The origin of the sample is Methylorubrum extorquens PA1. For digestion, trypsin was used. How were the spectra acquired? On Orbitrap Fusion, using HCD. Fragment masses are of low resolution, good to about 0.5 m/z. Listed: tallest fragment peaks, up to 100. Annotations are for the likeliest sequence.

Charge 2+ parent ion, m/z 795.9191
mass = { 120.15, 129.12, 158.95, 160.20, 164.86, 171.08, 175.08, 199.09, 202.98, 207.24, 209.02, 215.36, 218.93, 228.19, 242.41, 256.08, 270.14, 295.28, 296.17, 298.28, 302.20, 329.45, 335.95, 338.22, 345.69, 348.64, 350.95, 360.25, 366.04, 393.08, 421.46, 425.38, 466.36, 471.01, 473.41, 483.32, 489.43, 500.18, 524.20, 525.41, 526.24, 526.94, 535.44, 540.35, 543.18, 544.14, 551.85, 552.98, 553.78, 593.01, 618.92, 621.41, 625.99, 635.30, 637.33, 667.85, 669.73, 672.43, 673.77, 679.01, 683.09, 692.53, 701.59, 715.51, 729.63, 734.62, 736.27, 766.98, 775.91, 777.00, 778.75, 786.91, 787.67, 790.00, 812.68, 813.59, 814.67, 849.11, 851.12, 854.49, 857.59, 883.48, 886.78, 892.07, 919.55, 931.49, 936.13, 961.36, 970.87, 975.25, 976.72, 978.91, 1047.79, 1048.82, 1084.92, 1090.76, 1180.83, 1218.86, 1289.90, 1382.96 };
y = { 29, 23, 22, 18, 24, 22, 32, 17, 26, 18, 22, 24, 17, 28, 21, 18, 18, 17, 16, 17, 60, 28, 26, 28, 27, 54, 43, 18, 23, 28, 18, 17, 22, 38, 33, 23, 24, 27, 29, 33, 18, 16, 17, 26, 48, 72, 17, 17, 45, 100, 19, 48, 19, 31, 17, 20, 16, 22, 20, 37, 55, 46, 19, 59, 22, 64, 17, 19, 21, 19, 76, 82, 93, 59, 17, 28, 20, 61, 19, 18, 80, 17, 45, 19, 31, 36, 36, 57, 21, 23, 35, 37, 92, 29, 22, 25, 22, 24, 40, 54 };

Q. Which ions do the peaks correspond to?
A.
120.15 → Imm-F
175.08 → y1
593.01 → y10^2
621.41 → y5
734.62 → y6
786.91 → parent-H2O^2
857.59 → b8
976.72 → y8
1047.79 → y9
1048.82 → y9 isotope
1180.83 → b11-H2O
1382.96 → y12

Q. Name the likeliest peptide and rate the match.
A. [-17.0265]-QPPTHALELLDAFR
Confidence in the match: 99%

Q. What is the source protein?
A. Squalene synthase HpnC (hpnC, A0AAX3WNG9), residues 94 to 107; number of other genes with the same peptide: 2.